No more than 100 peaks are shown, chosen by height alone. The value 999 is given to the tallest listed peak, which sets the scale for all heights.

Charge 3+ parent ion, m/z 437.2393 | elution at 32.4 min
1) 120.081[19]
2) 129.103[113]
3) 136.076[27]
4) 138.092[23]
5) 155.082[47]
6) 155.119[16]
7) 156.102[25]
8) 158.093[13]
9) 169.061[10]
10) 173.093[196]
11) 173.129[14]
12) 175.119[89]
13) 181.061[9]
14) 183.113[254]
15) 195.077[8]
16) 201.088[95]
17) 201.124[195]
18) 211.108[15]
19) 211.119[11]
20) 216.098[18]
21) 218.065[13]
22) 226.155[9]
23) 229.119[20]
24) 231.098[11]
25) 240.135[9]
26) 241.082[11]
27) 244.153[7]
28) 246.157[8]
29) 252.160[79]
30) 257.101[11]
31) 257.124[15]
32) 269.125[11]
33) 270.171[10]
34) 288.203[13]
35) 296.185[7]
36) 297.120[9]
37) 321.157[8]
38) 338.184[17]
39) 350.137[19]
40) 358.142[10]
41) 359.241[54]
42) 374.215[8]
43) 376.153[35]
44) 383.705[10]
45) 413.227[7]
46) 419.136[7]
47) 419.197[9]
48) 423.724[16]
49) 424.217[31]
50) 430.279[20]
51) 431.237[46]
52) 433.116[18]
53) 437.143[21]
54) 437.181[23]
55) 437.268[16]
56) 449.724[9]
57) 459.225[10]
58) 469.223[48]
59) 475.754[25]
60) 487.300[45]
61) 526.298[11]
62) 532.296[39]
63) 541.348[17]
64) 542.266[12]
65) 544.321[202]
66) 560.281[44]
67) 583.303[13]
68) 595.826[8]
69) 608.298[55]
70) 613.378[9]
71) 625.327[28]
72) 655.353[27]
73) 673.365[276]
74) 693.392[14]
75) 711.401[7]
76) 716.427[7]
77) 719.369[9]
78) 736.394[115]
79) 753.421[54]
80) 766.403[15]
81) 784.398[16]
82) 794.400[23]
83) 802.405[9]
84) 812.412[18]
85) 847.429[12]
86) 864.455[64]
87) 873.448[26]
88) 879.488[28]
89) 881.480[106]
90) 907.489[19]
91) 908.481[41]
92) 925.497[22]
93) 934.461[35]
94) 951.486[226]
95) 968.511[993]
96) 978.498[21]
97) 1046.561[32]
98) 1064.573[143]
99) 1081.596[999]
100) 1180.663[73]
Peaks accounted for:
y1 +R 175.119
y2 +Y 338.184
y3 +M 469.223
y4 +R 625.327
y5 +K 753.421
y6 +Q 881.480
y7 +S 968.511
y8 +L 1081.596
y9 +V 1180.663
b2 +EV 229.119
y1-NH3 158.093
y2-NH3 321.157
y4-NH3 608.298
y5-NH3 736.394
y6-NH3 864.455
y7-NH3 951.486
y7-H2O++ 475.754
y8-NH3 1064.573
y8-H2O++ 532.296
b2-H2O 211.108
a2 201.124
p-H2O+++ 431.237
p++ 655.353
SQ internal 216.098
imm(Y) 136.076
Top hit: EVLSQKRMYR
ID confidence: 0.99
Mass error: -0.9 ppm; Matched intensity: 59%; Bonds covered: 9 of 9; Stretches of unproven order: none

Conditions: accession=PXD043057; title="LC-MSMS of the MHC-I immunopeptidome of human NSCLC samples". The biological source of the sample is Homo sapiens. Sample details: material: lung tumor tissue; clinical group: non-small cell lung carcinoma; extract: MHC class I immunoprecipitation (W6/32), eluted peptides. There was no protease digestion in this experiment. The peptides were measured on orbitrap.